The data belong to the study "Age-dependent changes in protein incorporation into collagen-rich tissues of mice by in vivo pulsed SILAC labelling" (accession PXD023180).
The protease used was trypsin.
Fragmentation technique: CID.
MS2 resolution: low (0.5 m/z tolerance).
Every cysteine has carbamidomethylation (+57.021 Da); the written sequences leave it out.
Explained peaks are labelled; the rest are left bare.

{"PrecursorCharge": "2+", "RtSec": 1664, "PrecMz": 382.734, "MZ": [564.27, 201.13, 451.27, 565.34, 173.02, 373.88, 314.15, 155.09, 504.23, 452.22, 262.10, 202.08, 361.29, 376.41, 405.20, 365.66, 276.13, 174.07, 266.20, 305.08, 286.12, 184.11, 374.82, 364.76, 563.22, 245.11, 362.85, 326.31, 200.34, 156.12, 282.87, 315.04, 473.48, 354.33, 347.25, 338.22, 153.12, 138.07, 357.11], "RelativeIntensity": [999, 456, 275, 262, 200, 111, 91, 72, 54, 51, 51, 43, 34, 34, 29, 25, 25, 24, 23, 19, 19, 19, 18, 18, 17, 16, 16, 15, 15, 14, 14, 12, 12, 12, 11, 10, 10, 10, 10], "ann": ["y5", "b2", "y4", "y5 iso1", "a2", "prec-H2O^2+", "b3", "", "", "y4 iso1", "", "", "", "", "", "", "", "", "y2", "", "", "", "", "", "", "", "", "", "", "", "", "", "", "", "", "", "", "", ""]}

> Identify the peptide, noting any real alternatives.
AEIANIK(+6), confident, 98%

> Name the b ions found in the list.
b2 and b3.

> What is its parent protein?
Keratin, type II cytoskeletal 1b (Krt77, Q6IFZ6), residues 397 to 403.

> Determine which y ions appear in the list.
y2, y4 and y5.